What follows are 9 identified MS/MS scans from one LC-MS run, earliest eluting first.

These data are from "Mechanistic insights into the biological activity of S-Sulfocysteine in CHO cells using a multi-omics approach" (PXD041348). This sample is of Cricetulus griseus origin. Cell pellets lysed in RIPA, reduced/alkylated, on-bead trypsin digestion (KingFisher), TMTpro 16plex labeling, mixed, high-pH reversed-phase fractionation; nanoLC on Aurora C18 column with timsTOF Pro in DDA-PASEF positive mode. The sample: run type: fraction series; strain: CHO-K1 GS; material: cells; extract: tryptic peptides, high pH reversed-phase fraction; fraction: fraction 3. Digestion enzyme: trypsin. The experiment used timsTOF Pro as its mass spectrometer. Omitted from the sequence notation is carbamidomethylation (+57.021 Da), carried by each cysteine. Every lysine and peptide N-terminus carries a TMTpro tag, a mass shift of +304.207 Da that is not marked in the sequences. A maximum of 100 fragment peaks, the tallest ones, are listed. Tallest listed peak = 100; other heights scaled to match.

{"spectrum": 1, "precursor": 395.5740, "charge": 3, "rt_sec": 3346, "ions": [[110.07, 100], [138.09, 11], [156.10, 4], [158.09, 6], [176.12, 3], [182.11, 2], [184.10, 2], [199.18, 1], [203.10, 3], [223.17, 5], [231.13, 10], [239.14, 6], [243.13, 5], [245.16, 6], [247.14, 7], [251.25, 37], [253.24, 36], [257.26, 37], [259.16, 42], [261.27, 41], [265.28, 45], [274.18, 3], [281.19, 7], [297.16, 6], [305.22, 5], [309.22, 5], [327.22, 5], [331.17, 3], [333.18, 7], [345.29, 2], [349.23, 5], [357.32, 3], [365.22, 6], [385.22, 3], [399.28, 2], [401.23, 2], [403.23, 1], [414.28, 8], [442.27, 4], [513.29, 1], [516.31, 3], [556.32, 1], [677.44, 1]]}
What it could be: {"HNLIEVR": "98%"}
Molecular formula: C46[13C]7H90N14[15N]2O14
Error: +0.3 ppm
Precursor neutral mass: 1183.700 Da
Peak annotations: 110.07 Imm-H, 158.09 y1-NH3, 274.18 y2, 305.22 cleaved tag, 385.22 y3-H2O, 403.23 y3, 414.28 a1, 442.27 b1, 516.31 y4, 556.32 b2

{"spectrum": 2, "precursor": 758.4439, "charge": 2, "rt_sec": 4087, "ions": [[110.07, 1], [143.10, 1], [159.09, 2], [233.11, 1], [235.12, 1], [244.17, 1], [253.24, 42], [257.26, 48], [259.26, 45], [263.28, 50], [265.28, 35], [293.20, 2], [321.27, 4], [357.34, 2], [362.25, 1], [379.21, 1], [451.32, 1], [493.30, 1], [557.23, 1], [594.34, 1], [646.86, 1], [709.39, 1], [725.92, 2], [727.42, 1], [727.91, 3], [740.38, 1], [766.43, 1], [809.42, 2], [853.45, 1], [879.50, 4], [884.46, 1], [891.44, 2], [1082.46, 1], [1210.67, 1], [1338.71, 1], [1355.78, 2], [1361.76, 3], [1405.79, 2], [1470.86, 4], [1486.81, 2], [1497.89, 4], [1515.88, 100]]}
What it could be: {"TSTTALGEK": "90%"}
Molecular formula: C53[13C]14H116N12[15N]4O22
Error: -4.5 ppm
Precursor neutral mass: 1514.873 Da
Peak annotations: 451.32 y1, 493.30 b2, 594.34 b3, 766.43 b5, 879.50 b6

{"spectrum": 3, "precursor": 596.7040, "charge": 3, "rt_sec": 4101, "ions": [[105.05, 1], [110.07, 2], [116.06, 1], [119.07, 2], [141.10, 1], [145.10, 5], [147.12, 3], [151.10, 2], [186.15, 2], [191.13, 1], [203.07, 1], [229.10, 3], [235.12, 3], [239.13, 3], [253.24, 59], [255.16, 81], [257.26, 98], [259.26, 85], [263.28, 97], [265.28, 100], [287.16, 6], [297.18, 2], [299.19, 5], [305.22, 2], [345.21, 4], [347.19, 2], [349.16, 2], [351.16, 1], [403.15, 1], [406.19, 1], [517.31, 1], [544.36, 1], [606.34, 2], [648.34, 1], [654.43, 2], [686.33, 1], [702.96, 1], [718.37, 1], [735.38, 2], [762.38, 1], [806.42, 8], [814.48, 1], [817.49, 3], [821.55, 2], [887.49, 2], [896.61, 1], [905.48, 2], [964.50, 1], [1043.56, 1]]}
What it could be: {"VSDEAVKK": "90%"}
Molecular formula: C61[13C]21H141N13[15N]6O23
Error: -4.1 ppm
Precursor neutral mass: 1787.090 Da
Peak annotations: 606.34 b3, 735.38 b4, 806.42 b5, 887.49 b6-H2O, 905.48 b6

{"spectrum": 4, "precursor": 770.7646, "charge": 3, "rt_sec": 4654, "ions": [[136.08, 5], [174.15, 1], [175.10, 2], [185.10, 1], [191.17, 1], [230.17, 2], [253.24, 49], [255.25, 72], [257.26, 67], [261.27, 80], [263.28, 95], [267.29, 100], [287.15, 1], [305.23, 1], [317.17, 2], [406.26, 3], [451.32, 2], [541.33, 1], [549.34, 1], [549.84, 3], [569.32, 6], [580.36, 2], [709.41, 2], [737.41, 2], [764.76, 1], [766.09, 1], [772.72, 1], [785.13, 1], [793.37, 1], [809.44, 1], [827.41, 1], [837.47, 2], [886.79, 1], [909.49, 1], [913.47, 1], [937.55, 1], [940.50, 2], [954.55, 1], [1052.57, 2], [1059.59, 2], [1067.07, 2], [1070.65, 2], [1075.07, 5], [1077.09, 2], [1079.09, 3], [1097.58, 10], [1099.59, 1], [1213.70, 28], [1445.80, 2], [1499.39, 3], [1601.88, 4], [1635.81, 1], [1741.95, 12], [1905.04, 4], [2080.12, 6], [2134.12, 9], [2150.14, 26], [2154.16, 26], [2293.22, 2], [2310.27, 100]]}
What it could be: {"TYPKDPYQEEK": "90%"}
Molecular formula: C87[13C]21H167N17[15N]6O31
Error: -0.2 ppm
Precursor neutral mass: 2309.272 Da
Peak annotations: 136.08 Imm-Y, 406.26 b1, 451.32 y1, 541.33 a2, 549.84 b4^2, 569.32 b2, 580.36 y2, 709.41 y3, 737.41 b7^2, 764.76 precursor-H2O^3, 837.47 y4, 1097.58 y6, 1213.70 b5, 1601.88 b8, 1741.95 y9, 1905.04 y10, 2310.27 precursor

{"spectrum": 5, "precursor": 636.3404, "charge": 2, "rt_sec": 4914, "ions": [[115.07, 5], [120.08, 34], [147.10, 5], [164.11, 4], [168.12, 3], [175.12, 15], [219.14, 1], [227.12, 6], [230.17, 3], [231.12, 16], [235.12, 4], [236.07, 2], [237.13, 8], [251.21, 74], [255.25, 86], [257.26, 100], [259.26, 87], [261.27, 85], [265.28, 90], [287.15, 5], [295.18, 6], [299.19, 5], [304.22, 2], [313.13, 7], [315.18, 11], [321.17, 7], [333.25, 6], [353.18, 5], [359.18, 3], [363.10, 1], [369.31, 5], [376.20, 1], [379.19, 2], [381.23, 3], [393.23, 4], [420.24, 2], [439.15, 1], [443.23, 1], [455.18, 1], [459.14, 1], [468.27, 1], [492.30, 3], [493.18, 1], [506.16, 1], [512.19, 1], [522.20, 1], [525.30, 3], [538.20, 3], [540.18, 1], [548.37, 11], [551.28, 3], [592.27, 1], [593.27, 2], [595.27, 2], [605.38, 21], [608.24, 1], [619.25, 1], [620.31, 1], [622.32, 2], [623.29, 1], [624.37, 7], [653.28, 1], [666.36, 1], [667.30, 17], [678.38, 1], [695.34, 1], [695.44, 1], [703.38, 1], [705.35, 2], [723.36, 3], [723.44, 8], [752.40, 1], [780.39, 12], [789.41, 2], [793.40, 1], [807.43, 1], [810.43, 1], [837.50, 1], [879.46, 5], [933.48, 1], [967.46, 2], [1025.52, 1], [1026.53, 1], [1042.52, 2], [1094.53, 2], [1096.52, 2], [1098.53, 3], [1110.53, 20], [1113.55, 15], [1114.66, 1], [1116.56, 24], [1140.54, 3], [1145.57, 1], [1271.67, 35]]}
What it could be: {"CSDIVFAR": "90%"}
Molecular formula: C49[13C]7H91N13[15N]2O16S
Error: -0.2 ppm
Precursor neutral mass: 1270.666 Da
Peak annotations: 120.08 Imm-F, 175.12 y1, 376.20 y3-NH3, 393.23 y3, 492.30 y4, 605.38 y5, 667.30 b3, 703.38 y6-NH3, 780.39 b4, 807.43 y7, 879.46 b5, 1026.53 b6, 1271.67 precursor

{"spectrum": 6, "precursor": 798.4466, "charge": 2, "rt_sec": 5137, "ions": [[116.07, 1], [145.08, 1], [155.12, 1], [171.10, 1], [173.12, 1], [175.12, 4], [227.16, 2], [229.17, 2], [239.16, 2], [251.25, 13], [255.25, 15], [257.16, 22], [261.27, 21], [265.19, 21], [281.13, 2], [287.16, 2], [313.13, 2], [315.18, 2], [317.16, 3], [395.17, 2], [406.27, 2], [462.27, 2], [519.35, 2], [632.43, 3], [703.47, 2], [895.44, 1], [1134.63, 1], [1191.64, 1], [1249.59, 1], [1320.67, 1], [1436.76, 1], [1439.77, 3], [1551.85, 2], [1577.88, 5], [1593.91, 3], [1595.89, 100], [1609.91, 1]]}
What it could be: {"TLIASAASDSTVR": "99%"}
Molecular formula: C61[13C]7H119N17[15N]2O24
Error: -4.0 ppm
Precursor neutral mass: 1594.879 Da
Peak annotations: 175.12 y1, 257.16 y2-NH3, 462.27 y4, 519.35 b2, 632.43 b3, 703.47 b4, 1134.63 b9, 1595.89 precursor

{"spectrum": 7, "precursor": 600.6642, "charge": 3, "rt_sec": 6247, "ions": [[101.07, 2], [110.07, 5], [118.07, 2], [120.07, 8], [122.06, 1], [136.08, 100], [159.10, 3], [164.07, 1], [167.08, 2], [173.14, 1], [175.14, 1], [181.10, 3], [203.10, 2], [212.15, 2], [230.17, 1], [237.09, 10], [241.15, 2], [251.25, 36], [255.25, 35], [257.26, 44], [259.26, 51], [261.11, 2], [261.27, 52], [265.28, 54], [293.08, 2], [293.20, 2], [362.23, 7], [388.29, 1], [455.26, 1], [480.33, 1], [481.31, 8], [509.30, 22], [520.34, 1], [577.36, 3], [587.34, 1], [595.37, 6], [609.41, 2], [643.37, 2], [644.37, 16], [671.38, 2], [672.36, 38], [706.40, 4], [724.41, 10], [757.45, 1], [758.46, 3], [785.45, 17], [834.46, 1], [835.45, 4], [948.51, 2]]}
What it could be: {"GFYIYQEGSK": "99%"}
Molecular formula: C72[13C]14H128N14[15N]4O23
Error: -2.4 ppm
Precursor neutral mass: 1798.971 Da
Peak annotations: 101.07 Imm-Q, 136.08 Imm-Y, 362.23 b1, 481.31 a2, 509.30 b2, 520.34 y2-H2O, 577.36 y3-H2O, 595.37 y3, 644.37 a3, 672.36 b3, 706.40 y4-H2O, 724.41 y4, 757.45 a4, 785.45 b4, 834.46 y5-H2O, 835.45 y5-NH3, 948.51 b5

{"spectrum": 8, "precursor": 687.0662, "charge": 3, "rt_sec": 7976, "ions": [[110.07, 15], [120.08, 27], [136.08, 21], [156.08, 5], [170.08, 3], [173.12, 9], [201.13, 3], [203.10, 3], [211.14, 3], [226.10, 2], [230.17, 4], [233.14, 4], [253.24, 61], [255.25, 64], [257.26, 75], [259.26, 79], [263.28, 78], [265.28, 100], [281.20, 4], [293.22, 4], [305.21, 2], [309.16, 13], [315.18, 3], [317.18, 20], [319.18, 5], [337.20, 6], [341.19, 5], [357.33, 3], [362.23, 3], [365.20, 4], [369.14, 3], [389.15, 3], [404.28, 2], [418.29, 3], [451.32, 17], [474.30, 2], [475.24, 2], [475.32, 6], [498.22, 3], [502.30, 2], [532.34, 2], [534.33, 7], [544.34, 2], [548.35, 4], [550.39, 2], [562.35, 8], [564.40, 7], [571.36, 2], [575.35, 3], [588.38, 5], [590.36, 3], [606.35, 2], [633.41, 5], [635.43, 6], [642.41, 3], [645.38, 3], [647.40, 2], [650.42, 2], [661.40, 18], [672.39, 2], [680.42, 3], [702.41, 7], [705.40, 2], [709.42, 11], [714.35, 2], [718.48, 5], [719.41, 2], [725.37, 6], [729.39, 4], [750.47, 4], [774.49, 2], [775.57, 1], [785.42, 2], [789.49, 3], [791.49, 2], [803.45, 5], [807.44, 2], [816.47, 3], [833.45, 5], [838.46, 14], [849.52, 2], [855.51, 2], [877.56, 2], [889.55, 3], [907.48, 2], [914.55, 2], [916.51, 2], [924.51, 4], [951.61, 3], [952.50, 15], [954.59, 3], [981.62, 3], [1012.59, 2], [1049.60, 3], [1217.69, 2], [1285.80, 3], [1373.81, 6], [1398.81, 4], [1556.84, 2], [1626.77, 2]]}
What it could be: {"GLWPGVEDLSLHK": "90%"}
Molecular formula: C83[13C]14H153N19[15N]4O25
Error: +0.4 ppm
Precursor neutral mass: 2058.177 Da
Peak annotations: 110.07 Imm-H, 362.23 b1, 451.32 y1, 475.32 b2, 588.38 y2, 633.41 a3, 661.40 b3, 914.55 b6, 1398.81 y10

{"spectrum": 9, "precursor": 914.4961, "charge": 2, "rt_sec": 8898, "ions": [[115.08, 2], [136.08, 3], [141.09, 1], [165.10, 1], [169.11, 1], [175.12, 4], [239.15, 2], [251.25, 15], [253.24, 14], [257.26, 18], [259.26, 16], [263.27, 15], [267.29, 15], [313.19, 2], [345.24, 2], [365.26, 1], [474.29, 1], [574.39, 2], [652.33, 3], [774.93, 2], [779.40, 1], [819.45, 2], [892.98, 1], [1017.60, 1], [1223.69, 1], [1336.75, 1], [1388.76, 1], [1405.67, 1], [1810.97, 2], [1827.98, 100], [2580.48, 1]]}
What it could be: {"TMDLPFLETSTLR": "90%"}
Molecular formula: C75[13C]7H135N17[15N]2O25S
Error: +0.2 ppm
Precursor neutral mass: 1826.978 Da
Peak annotations: 175.12 y1, 652.33 b3, 819.45 y7, 1827.98 precursor